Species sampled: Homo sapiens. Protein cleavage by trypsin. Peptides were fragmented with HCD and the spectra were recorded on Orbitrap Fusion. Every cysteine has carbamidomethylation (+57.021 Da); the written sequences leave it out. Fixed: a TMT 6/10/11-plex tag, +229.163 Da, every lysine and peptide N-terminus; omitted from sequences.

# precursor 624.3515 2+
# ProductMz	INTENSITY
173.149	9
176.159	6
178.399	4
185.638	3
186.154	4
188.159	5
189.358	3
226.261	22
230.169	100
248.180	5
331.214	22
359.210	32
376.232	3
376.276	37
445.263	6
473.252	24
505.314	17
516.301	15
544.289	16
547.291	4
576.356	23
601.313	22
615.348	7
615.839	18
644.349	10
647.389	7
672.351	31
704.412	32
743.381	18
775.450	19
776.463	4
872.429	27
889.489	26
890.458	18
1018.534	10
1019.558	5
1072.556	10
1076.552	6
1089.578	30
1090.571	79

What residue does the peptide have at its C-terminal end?
Lysine, written K.

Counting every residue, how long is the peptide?
8 amino acid residues.

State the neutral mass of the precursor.
The m/z less the proton mass (1.00728), all multiplied by 2, is 1246.688 Da.

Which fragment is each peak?
376.276	y1 +K
505.314	y2 +E
576.356	y3 +A
647.389	y4 +A
704.412	y5 +G
775.450	y6 +A
889.489	y7 +N
359.210	b1 +E
473.252	b2 +N
544.289	b3 +A
601.313	b4 +G
672.351	b5 +A
743.381	b6 +A
872.429	b7 +E
331.214	a1
445.263	a2
516.301	a3
644.349	a5
615.348	parent-H2O(2+)
615.839	parent-NH3(2+)
230.169	whole tag

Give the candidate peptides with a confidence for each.
ENAGAAEK
Confidence: high
Could also be: -

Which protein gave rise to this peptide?
Insulin-like growth factor 2 mRNA-binding protein 1 (IGF2BP1, Q9NZI8), residues 235 to 242; number of other genes with the same peptide: 1.

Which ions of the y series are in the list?
y1, y2, y3, y4, y5, y6 and y7.

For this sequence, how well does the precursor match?
We calculate m/z 624.3534, so the error is -3.1 ppm.